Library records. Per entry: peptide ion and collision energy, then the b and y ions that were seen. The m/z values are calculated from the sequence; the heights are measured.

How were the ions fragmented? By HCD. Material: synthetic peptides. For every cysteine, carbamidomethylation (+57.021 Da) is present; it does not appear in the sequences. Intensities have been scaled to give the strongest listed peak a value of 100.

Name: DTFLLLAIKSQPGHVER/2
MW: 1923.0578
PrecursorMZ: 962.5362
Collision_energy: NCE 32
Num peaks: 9
175.119 18 y1
364.150 9 b3
477.234 15 b4
590.318 29 b5
611.339 4 y11++
667.881 5 y12++
703.403 27 b6
1221.670 100 y11
1334.754 44 y12

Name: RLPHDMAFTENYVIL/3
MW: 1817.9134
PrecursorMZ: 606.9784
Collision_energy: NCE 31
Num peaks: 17
132.102 17 y1
245.186 24 y2
270.192 2 b2
310.169 4 b5++
411.208 5 b7++
484.742 5 b8++
504.304 2 b4
535.266 7 b9++
599.787 26 b10++
619.331 4 b5
656.809 100 b11++
738.340 40 b12++
750.372 3 b6
787.875 5 b13++
821.409 5 b7
1198.567 3 b10
1312.610 6 b11

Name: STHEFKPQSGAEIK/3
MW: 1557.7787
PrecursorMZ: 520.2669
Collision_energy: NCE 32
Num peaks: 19
147.113 76 y1
189.087 14 b2
260.197 100 y2
326.146 31 b3
415.224 30 y8++
455.188 36 b4
479.272 23 y9++
517.298 14 y5
552.806 14 y10++
585.781 23 b11++
602.257 25 b5
604.330 40 y6
617.327 42 y11++
650.302 60 b12++
685.857 55 y12++
730.352 15 b6
732.389 11 y7
829.441 81 y8
1104.605 13 y10